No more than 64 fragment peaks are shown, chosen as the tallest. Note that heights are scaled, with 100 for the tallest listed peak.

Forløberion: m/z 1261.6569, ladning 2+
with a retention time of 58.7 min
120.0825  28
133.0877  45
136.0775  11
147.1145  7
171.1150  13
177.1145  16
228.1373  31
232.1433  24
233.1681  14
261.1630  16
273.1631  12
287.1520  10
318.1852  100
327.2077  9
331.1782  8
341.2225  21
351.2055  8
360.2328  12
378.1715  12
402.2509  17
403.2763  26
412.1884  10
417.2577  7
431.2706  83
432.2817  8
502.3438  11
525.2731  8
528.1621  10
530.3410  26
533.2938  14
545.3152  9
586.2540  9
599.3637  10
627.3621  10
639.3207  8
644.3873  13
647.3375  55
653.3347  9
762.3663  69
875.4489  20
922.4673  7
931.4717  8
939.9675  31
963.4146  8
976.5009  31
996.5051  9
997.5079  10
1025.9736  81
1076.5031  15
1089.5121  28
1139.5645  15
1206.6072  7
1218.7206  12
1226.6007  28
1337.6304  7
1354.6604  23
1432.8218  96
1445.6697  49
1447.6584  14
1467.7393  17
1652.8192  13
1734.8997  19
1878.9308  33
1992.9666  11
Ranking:
* AVFIVNPEGQIQSYTIN[Deamidated]NMGIGR	98%
Mods: deamidation on N17
Theoretical neutral mass: 2521.2635 Da
Error: +14.2 ppm
Share of listed intensity explained: 60%
From protein: Alkyl hydroperoxide reductase C (KII88_07190, A0AB35G026)
Protein's organism: Leuconostoc gelidum
Precursor neutral mass: 2521.299 Da
Peak annotations: 232.1433 y2, 402.2509 y4, 533.2938 y5, 647.3375 y6, 762.3663 y7, 875.4489 y8, 976.5009 y9, 1139.5645 y10, 1226.6007 y11, 1354.6604 y12, 1467.7393 y13, 1652.8192 y15, 1878.9308 y17, 939.9675 y17 2+, 1992.9666 y18, 171.1150 b2, 318.1852 b3, 431.2706 b4, 530.3410 b5, 644.3873 b6, 1337.6304 y12-NH3, 627.3621 b6-NH3, 403.2763 a4, 502.3438 a5, 228.1373 internal-GIG, 233.1681 internal-FI-CO, 261.1630 internal-FI, 327.2077 internal-IVN, 360.2328 internal-VFI, 412.1884 internal-PEGQ, 525.2731 internal-PEGQI, 653.3347 internal-PEGQIQ, 120.0825 immonium F, 136.0775 immonium Y

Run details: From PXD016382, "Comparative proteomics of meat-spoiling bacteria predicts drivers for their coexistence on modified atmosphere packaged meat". Sample details: material: bacterial cells; medium: meat simulation medium; time: exponential growth phase. The peptides result from digestion with trypsin. Which instrument and fragmentation? Q Exactive HF-X and HCD.